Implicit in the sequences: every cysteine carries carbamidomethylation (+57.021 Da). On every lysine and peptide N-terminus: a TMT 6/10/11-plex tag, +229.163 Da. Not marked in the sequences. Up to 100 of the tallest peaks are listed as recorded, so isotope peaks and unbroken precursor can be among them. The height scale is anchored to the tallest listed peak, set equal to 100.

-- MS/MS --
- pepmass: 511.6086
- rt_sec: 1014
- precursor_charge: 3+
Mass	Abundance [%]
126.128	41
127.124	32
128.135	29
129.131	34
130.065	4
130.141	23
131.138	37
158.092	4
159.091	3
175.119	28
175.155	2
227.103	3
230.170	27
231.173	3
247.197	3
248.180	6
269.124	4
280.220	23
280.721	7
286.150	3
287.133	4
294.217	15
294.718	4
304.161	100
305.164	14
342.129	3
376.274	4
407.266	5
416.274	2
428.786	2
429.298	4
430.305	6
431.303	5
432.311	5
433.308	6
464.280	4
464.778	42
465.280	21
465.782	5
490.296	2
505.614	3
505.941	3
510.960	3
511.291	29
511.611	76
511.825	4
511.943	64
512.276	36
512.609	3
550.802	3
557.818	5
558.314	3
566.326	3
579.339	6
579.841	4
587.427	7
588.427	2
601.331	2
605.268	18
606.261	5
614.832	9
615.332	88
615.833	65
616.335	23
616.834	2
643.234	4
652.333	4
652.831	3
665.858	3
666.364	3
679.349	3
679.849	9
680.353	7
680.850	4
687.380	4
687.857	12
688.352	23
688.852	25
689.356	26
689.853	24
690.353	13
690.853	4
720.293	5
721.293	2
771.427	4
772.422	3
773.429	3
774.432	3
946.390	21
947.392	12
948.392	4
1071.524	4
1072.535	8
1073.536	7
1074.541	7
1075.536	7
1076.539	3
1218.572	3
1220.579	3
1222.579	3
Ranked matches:
  KPEDWDER: near certain, 99%
Modifications: only the fixed ones | Molecular formula: C62[13C]8H107N15[15N]2O21 | Precursor error: +0.2 ppm | Neutral mass: 1531.804 Da
Assigned peaks: [(304.161, "y2"), (615.332, "b6²⁺"), (511.611, "parent³⁺"), (615.833, "b6²⁺+i"), (511.943, "parent³⁺+i"), (464.778, "b4²⁺"), (126.128, "reporter ion"), (131.138, "reporter ion"), (512.276, "parent³⁺+2i"), (129.131, "reporter ion"), (127.124, "reporter ion"), (128.135, "reporter ion"), (175.119, "y1"), (230.170, "cleaved tag"), (130.141, "reporter ion"), (616.335, "b6²⁺+2i"), (946.390, "y7"), (465.280, "b4²⁺+i"), (605.268, "y4"), (294.217, "b1²⁺"), (305.164, "y2+i"), (947.392, "y7+i"), (679.849, "b7²⁺"), (587.427, "b1"), (680.353, "b7²⁺+i"), (407.266, "b3²⁺"), (465.782, "b4²⁺+2i"), (720.293, "y5"), (557.818, "b5²⁺"), (680.850, "b7²⁺+2i"), (643.234, "int(PEDWD)"), (287.133, "y2-NH3"), (158.092, "y1-NH3"), (948.392, "y7+2i"), (294.718, "b1²⁺+i"), (342.129, "int(PED)"), (286.150, "y2-H2O"), (227.103, "int(PE)"), (159.091, "imm(W)"), (512.609, "parent³⁺+3i"), (231.173, "cleaved tag+i"), (616.834, "b6²⁺+3i"), (588.427, "b1+i"), (721.293, "y5+i")]

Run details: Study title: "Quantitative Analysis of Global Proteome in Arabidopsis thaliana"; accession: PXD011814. This sample is of Arabidopsis thaliana origin. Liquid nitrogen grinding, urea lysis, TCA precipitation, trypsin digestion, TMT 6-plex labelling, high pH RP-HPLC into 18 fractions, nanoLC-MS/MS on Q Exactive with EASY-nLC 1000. Experimental condition: material: seedling. Enzymatic digestion was performed using trypsin. MS instrument: Q Exactive | fragmentation: HCD.